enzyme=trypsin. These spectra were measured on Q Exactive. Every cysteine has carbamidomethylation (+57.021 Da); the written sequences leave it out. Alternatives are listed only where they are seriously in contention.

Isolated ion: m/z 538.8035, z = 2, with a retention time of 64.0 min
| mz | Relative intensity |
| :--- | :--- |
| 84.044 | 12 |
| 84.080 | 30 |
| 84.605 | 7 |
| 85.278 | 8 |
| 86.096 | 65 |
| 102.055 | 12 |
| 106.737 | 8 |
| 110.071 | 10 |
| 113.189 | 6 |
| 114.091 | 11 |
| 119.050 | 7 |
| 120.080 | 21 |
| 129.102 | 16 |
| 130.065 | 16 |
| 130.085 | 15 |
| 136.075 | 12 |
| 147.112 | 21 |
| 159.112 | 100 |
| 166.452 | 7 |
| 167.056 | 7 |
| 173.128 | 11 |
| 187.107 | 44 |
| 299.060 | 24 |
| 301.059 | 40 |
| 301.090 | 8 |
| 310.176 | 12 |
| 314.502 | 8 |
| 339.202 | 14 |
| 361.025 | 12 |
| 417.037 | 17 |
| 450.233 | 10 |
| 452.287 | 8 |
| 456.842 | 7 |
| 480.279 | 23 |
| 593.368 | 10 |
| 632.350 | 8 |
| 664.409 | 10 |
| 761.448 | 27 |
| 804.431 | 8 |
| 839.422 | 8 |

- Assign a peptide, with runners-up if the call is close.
  SVEPALGIYK
Reliability: near certain
Could also be: none in contention

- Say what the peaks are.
  147.112 = y1; 310.176 = y2; 480.279 = y4; 593.368 = y5; 664.409 = y6; 761.448 = y7; 187.107 = b2; 129.102 = y1-H2O; 130.085 = y1-NH3; 159.112 = a2; 339.202 = PALG internal; 452.287 = PALGI internal; 84.044 = imm(E-H2O); 84.080 = imm(K-NH3); 86.096 = imm(L/I); 102.055 = imm(E); 136.075 = imm(Y)

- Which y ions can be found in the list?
  y1, y2, y4, y5, y6 and y7.

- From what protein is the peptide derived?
  Pregnancy zone protein (Pzp, Q61838), residues 193 to 202; number of other genes with the same peptide: 1.